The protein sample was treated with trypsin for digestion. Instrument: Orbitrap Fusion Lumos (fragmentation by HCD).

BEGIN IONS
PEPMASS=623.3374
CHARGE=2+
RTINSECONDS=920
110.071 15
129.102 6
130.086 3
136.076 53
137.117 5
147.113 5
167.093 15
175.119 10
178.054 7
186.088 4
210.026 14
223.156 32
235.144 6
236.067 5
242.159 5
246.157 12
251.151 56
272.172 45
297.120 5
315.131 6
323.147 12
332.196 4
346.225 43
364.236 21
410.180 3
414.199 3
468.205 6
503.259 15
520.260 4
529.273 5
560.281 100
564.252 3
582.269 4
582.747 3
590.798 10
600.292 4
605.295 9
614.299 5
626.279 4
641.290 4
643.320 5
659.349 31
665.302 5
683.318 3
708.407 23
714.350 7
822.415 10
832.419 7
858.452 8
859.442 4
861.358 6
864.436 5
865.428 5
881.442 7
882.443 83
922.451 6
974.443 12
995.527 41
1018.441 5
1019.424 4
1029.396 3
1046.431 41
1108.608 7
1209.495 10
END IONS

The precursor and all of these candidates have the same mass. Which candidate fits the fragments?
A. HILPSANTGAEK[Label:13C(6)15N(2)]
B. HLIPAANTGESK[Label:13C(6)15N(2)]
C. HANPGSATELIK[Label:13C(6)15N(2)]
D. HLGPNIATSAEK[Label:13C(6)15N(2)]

B (HLIPAANTGESK[Label:13C(6)15N(2)]). Matched b and y ions: 5 for A, 9 for B, 3 for C and 3 for D.

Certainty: 0.99
Explained peaks:
mz,ion
242.159,y2
529.273,y5
643.320,y6
714.350,y7
882.443,y9
995.527,y10
1108.608,y11
251.151,b2
364.236,b3
137.117,y1-18
864.436,y9-18
346.225,b3-18
858.452,b9-17
223.156,a2
110.071,imm H